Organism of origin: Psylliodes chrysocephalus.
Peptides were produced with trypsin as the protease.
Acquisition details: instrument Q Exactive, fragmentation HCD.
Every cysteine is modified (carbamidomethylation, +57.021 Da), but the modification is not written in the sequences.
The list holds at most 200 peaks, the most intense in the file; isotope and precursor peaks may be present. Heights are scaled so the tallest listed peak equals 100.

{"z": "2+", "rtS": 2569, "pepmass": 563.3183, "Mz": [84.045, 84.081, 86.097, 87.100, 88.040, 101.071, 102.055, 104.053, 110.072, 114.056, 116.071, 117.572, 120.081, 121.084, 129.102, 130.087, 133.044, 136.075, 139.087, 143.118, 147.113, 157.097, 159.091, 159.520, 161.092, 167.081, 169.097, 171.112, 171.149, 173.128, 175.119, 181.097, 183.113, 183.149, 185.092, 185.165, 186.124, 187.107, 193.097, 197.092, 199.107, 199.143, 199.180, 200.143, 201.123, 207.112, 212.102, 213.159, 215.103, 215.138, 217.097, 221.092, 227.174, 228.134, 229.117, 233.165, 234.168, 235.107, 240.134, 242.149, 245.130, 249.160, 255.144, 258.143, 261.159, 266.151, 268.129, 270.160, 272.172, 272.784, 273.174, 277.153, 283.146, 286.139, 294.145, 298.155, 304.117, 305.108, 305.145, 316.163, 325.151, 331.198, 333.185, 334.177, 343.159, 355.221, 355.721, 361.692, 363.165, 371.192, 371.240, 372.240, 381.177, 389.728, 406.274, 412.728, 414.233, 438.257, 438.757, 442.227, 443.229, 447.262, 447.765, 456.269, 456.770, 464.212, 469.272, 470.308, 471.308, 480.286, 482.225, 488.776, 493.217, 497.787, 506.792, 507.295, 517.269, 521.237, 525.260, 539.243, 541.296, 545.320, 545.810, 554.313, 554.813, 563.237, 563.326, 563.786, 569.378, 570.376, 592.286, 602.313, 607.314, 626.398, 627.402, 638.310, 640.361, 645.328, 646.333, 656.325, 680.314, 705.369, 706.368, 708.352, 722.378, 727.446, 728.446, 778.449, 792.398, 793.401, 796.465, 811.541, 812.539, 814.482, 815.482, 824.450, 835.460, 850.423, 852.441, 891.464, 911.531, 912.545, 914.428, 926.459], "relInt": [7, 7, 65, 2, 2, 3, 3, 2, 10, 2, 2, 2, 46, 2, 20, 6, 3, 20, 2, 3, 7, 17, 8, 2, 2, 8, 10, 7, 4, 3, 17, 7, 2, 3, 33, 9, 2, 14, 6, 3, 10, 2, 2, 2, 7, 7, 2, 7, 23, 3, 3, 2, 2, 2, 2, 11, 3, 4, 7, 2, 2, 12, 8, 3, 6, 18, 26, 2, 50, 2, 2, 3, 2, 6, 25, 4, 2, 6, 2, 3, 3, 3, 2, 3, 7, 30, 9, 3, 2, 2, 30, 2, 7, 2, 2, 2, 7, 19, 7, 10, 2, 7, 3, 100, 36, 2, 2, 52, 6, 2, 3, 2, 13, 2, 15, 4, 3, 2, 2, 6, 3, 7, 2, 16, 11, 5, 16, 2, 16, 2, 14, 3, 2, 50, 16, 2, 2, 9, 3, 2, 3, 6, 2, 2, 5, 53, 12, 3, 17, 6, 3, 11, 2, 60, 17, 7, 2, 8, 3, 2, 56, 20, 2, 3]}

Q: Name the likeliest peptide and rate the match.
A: (+42.01)-ATPSTGVVVPR (prob. 99%)

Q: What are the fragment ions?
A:
b_1	114.056
GV-CO internal	129.102
GV internal	157.097
PS-H2O internal	167.081
VV-CO internal	171.149
y_1	175.119
TP-H2O internal	181.097
PS internal	185.092
a_2	187.107
b_2-H2O	197.092
TP internal	199.107
VV internal	199.143
b_2	215.103
TGV-H2O internal	240.134
y_2-NH3	255.144
TGV internal	258.143
TPS-H2O internal	268.129
y_2	272.172
y_2 M+1	273.174
TPS internal	286.139
b_3-H2O	294.145
PSTG internal	343.159
y_7-H2O++	355.221
y_7-H2O++ M+1	355.721
y_3	371.240
y_3 M+1	372.240
b_4-H2O	381.177
PSTGV internal	442.227
PSTGV internal M+1	443.229
y_9-H2O++	447.262
y_9-H2O++ M+1	447.765
y_9++	456.269
y_9++ M+1	456.770
y_4	470.308
y_4 M+1	471.308
b_5-H2O	482.225
y_10-H2O++	497.787
y_10++	506.792
y_10++ M+1	507.295
b_6-H2O	539.243
PSTGVV internal	541.296
p-H2O++	554.313
p-H2O++ M+1	554.813
y_5	569.378
y_5 M+1	570.376
y_6	626.398
y_6 M+1	627.402
b_7-H2O	638.310
b_7	656.325
y_7	727.446
y_7 M+1	728.446
y_8-H2O	796.465
y_8	814.482
y_8 M+1	815.482
y_9	911.531
Likely co-fragmented peptide: LGKPNPDIFLVCASR/3 at m/z 562.97, with b_2 171.112, y_3 333.185, y_4 493.217, y_5 592.286, y_6 705.369, b_7 722.378, y_7 852.441